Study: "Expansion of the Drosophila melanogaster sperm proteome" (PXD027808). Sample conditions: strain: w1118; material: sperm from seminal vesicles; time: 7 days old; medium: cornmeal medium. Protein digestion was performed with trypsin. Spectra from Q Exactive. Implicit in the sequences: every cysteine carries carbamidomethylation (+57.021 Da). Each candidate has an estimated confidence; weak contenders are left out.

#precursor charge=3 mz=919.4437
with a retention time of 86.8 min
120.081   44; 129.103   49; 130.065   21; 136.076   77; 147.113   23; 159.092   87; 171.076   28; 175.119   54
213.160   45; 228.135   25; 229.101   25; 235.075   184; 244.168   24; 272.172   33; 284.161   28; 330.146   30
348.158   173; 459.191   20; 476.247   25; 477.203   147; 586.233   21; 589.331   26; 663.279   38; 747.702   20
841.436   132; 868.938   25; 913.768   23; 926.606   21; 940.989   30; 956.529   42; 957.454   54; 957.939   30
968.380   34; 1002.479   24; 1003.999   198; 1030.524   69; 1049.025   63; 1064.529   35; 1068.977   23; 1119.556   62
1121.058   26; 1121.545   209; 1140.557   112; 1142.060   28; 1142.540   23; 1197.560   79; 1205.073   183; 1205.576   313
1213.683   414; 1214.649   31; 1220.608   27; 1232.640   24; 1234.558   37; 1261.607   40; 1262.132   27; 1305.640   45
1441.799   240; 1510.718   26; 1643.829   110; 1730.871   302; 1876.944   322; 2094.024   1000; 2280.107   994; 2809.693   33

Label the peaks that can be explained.
120.08 imm. F, 159.09 imm. W, 171.08 b2-CH4SO, 175.12 y1, 235.08 b2, 284.16 b3-CH4SO, 330.15 b3-H2O, 348.16 b3, 459.19 b4-H2O, 477.20 b4, 663.28 b5, 913.77 p-NH3^3+, 956.53 y8, 1004.00 y17^2+, 1140.56 y19^2+, 1205.07 y20^2+, 1205.58 y20^2+ M+1, 1213.68 y10, 1261.61 y21^2+, 1441.80 y12, 1643.83 y14, 1730.87 y15, 2094.02 y18, 2280.11 y19

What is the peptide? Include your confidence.
M(ox)SLEWSEFSSDLDTRPNAWSILR (confidence 0.90)
Probably co-isolated: TDLNYICALWLQSNK, charge 2, m/z 919.96; its peaks: 147.11 y1, 476.25 y4, 589.33 y5, 1119.56 y9, 1232.64 y10